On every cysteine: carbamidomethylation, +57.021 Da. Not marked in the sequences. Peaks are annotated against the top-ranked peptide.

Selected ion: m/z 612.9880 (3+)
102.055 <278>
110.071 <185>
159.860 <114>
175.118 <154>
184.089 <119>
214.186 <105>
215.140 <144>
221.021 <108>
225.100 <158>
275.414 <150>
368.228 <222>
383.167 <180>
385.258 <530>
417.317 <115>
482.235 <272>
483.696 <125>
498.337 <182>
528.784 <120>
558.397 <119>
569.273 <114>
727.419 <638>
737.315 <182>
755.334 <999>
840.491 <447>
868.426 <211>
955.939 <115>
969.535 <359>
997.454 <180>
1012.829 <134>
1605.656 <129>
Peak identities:
175.12  y1 +R
385.26  y3 +PL
498.34  y4 +I
727.42  y6 +DN
840.49  y7 +I
969.54  y8 +E
225.10  b2 +HS
383.17  b4 +SA
482.24  b5 +V
569.27  b6 +S
755.33  b8 +GE
868.43  b9 +I
997.45  b10 +E
368.23  y3-NH3
737.32  b8-H2O
102.06  imm E
110.07  imm H
Hits: {"HSSAVSGEIEIDNIPLR": "99%"}
Modified residues: none
Chemical formula: C78H129N23O28
Theoretical neutral mass: 1835.9377 Da
Error: +2.4 ppm
Protein: Viral coat protein P2 N-terminal domain-containing protein (EAY07_15855, A0AAW4ARE3)
Precursor neutral mass: 1835.942 Da

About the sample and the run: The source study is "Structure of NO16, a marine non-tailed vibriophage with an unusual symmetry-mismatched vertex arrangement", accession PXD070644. Species in the dataset: Vibrio anguillarum and Elsinorevirus NO16. Proteins were cut into peptides with trypsin. Precursors were fragmented using HCD; instrument: Orbitrap Exploris 240.